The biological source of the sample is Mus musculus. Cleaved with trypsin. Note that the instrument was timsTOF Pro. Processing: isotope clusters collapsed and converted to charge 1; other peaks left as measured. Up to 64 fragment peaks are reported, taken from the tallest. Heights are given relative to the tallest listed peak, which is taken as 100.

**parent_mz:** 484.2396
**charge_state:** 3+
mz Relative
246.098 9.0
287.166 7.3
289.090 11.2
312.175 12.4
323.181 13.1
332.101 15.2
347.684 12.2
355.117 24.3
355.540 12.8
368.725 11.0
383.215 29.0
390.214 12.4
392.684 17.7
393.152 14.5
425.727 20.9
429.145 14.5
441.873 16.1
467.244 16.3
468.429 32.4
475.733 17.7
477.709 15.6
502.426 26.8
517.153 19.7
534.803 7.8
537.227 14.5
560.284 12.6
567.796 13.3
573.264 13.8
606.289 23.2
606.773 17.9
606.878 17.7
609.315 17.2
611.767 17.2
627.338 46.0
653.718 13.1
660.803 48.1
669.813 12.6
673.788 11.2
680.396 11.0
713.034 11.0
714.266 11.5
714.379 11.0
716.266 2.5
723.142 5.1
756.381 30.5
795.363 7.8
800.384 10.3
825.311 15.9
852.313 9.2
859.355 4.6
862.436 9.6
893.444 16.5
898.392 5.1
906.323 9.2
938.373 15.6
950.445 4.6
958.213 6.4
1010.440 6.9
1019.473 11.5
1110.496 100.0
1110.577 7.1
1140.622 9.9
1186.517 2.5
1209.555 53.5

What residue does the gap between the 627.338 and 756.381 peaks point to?
The gap is 129.043, which matches glutamate (E), residue mass 129.043.

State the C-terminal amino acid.
Arginine (R).

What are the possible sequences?
LQVC[Carbamidomethyl]GHEMLAHR 99%

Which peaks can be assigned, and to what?
- y2, 312.18
- y3, 383.22
- y5, 627.34
- y6, 756.38
- y7, 893.44
- y8, 950.45
- y8++, 475.73
- y9, 1110.50
- y10, 1209.56
- y11-NH3++, 660.80
- b8-NH3, 938.37
- internal C[Carbamidomethyl]GH, 355.12

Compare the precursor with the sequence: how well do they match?
The m/z should be 484.2396 in theory, so the error is 0.0 ppm.

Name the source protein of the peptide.
Influenza virus NS1A-binding protein homolog (Ivns1abp, Q920Q8), residues 36 to 47.

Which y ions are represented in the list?
y2, y3, y5, y6, y7, y8, y9 and y10.